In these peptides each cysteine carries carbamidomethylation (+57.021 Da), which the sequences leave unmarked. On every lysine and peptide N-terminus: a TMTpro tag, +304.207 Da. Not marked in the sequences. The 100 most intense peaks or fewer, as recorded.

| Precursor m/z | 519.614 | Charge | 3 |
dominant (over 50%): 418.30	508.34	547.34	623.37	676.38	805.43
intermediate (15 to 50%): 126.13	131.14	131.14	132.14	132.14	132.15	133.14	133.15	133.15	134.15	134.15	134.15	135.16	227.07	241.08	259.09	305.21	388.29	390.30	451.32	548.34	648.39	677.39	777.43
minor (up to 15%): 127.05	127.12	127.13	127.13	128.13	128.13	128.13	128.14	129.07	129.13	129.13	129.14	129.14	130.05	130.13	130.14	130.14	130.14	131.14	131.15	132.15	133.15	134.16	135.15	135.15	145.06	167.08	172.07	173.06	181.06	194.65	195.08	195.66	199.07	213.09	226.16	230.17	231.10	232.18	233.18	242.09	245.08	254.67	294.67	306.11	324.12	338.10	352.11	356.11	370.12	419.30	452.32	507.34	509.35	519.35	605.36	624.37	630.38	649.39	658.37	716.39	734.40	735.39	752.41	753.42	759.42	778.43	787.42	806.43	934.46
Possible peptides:
* LEEEEDGK [99%]
Modifications: only the fixed ones
Formula: C54[13C]14H111N11[15N]4O25
Species: Homo sapiens
Neutral mass: 1555.820 Da
Order taken from the database: none
Peak labels: 451.32 y1+ | 226.16 y1++ | 508.34 y2+ | 254.67 y2++ | 623.37 y3+ | 752.41 y4+ | 418.30 b1+ | 547.34 b2+ | 676.38 b3+ | 805.43 b4+ | 934.46 b5+ | 605.36 y3-H2O+ | 734.40 y4-H2O+ | 658.37 b3-H2O+ | 787.42 b4-H2O+ | 390.30 a1+ | 648.39 a3+ | 777.43 a4+ | 145.06 internal-DG-CO | 173.06 internal-DG | 227.07 internal-ED-H2O | 231.10 internal-EE-CO | 241.08 internal-EE-H2O | 245.08 internal-ED | 259.09 internal-EE | 305.21 tag ion | 126.13 reporter | 127.12 reporter | 127.13 reporter | 127.13 reporter | 128.13 reporter | 128.13 reporter | 128.13 reporter | 128.14 reporter | 129.13 reporter | 129.13 reporter | 129.14 reporter | 129.14 reporter | 130.13 reporter | 130.14 reporter | 130.14 reporter | 130.14 reporter | 131.14 reporter | 131.14 reporter | 131.14 reporter | 131.15 reporter | 132.14 reporter | 132.14 reporter | 132.15 reporter | 132.15 reporter | 133.14 reporter | 133.15 reporter | 133.15 reporter | 133.15 reporter | 134.15 reporter | 134.15 reporter | 134.15 reporter | 134.16 reporter | 135.15 reporter | 135.15 reporter | 135.16 reporter | 242.09 internal-EE-H2O isotope | 419.30 b1+ isotope | 452.32 y1+ isotope | 509.35 y2+ isotope | 548.34 b2+ isotope | 624.37 y3+ isotope | 649.39 a3+ isotope | 677.39 b3+ isotope | 753.42 y4+ isotope | 778.43 a4+ isotope | 806.43 b4+ isotope

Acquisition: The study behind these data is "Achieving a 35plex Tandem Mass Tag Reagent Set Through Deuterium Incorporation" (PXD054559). The sample comes from Homo sapiens. Conditions of this sample: material: cells. Proteolysis was carried out with trypsin. The method of fragmentation was HCD.